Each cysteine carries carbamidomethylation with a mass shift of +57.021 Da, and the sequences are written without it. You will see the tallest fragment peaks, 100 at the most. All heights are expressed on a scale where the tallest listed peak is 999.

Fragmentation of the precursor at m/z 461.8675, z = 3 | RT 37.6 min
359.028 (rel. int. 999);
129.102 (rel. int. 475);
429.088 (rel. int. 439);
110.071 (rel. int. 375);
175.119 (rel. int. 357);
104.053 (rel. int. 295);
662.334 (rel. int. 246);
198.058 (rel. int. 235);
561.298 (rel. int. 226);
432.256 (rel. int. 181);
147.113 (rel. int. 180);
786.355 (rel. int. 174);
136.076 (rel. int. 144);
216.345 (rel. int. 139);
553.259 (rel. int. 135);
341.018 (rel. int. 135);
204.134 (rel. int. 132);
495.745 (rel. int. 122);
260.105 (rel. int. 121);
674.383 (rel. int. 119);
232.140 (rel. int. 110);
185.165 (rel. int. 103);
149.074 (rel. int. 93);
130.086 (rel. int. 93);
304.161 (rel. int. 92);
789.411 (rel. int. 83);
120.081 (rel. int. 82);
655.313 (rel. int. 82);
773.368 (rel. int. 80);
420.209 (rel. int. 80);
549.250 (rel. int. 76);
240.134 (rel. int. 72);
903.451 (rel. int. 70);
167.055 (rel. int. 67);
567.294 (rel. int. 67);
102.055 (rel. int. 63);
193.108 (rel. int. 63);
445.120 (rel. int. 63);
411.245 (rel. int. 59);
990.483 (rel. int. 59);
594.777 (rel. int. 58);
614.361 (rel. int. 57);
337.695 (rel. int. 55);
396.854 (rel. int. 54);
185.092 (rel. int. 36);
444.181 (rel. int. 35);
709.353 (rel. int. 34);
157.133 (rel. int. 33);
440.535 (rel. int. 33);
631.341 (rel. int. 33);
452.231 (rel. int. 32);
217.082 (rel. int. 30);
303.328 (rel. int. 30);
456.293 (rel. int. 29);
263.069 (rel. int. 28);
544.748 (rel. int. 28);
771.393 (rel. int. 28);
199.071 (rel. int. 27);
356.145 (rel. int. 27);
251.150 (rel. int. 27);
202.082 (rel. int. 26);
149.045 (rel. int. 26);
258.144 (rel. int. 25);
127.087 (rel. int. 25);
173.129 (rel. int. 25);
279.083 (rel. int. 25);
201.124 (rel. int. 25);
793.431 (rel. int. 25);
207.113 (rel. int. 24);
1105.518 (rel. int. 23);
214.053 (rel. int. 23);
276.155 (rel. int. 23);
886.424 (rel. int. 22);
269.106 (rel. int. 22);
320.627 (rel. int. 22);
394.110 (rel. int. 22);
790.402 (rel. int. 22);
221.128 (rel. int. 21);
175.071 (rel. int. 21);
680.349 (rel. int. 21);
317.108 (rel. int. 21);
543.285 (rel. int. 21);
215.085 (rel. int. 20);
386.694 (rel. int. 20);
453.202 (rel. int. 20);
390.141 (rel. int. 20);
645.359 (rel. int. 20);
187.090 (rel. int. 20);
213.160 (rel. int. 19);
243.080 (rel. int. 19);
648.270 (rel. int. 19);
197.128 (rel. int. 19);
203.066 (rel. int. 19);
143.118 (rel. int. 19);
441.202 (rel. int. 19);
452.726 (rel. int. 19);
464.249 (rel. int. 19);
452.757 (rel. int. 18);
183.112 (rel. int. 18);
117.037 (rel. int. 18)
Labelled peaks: 175.12 is y1 +R, 304.16 is y2 +E, 432.26 is y3 +K, 561.30 is y4 +E, 674.38 is y5 +L, 337.70 is y5 2+, 789.41 is y6 +D, 903.45 is y7 +N, 452.23 is y7 2+, 990.48 is y8 +S, 495.75 is y8 2+, 1105.52 is y9 +D, 553.26 is y9 2+, 279.08 is b2 +M[+15.9949]M, 394.11 is b3 +D, 543.29 is y4-H2O, 771.39 is y6-H2O, 386.69 is y6-NH3 2+, 886.42 is y7-NH3, 544.75 is y9-NH3 2+, 215.09 is b2-CH4SO, 440.54 is precursor-CH4SO 3+, 317.11 is int. DSN, 102.06 is E immonium, 104.05 is M immonium
Matches:
  M[+15.9949]MDSNDLEKER (prob. 60%)
  MM[+15.9949]DSNDLEKER (prob. 35%)
The site of the modification is ambiguous.
Neutral mass: 1382.581 Da

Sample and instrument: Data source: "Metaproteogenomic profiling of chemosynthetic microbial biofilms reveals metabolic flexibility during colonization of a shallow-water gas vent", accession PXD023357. Conditions of this sample: organism: microbial mat metagenome (Epsilon- and Gammaproteobacteria); material: filamentous microbial biofilm; setting: shallow-water marine gas vent, about 3 m depth; extract: total protein, Laemmli buffer and urea, in-gel trypsin digest; method: label-free nanoLC-MS/MS, C18, Q Exactive HF, data-dependent acquisition. Cleaved with trypsin.